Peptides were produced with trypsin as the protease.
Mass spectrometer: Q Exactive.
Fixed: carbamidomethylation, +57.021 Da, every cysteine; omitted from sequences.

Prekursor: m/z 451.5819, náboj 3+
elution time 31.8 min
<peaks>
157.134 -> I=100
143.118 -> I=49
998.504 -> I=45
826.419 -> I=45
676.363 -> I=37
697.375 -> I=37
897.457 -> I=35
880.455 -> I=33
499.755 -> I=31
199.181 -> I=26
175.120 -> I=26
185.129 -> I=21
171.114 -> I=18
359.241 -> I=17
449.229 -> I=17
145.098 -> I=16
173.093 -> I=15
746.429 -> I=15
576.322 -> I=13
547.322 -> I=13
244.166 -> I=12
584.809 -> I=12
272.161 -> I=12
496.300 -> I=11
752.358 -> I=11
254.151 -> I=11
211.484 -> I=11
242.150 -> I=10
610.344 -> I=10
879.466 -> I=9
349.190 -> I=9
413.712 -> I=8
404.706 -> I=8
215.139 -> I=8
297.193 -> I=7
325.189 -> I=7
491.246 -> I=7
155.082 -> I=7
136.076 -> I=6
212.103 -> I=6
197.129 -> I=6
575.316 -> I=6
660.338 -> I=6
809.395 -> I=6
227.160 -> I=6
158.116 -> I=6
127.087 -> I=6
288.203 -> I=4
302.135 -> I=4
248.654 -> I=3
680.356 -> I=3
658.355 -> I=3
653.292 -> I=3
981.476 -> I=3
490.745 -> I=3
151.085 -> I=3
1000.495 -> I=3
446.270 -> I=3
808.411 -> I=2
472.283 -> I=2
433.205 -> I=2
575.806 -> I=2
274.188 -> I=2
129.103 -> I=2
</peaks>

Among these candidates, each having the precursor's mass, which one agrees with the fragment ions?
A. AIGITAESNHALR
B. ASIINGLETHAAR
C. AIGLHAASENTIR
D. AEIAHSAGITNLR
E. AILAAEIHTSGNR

The answer is A. In terms of matched b and y ions, the counts are 17 for A, 2 for B, 7 for C, 2 for D and 3 for E.

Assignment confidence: 99%
Fragment matches:
a2: 157.134
internal IG-28: 143.118
y9: 998.504
y7: 826.419
y6: 697.375
y8: 897.457
y9(2+): 499.755
y1: 175.120
b2: 185.129
internal IG: 171.114
y3: 359.241
y8(2+): 449.229
internal TA-28: 145.098
internal TA: 173.093
y11(2+): 584.809
internal GIT: 272.161
y4: 496.300
internal GIT-18: 254.151
b3: 242.150
y5: 610.344
y6(2+): 349.190
y7(2+): 413.712
y7-18(2+): 404.706
internal IT: 215.139
y9-17(2+): 491.246
internal TA-18: 155.082
internal IT-18: 197.129
y7-17: 809.395
y2: 288.203
internal TAE: 302.135
y4(2+): 248.654
y9-17: 981.476
y9-18(2+): 490.745
y7-18: 808.411
y11-18(2+): 575.806